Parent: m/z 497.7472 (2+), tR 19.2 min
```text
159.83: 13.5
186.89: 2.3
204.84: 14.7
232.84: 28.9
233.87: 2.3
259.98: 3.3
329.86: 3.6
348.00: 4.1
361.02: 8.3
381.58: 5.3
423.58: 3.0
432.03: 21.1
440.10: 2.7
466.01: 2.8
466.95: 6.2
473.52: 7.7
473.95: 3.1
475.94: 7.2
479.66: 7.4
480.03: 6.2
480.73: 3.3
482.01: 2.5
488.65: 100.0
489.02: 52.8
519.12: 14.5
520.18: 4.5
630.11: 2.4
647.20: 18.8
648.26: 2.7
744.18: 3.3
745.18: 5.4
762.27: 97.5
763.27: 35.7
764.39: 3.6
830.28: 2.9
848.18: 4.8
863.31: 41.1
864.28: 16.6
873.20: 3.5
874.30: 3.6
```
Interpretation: MTDQSATIK (99%)
Mods: none; Molecular formula: C40H71N11O16S; Monoisotopic mass: 993.4801 Da; Precursor error: -0.3 ppm; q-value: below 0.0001; Order not fixed by the main ion series: S5-A6
Peaks accounted for:
204.84  a2
232.84  b2
259.98  y2
329.86  b3-H2O
348.00  b3
361.02  y3
381.58  y7²⁺
432.03  y4 or y8²⁺
475.94  b4
488.65  prec-H2O²⁺
519.12  y5
520.18  y5 13C
630.11  y6-NH3
647.20  y6
648.26  y6 13C
744.18  y7-H2O
745.18  y7-NH3
762.27  y7
763.27  y7 13C
830.28  b8-H2O
848.18  b8
863.31  y8
864.28  y8 13C

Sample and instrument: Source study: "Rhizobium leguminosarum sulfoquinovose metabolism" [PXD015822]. Species of origin: Rhizobium cf. leguminosarum. The peptides come from proteins digested with trypsin. Instrument = LTQ Orbitrap Elite; fragmentation = CID. Fragment m/z values are accurate only to about 0.5.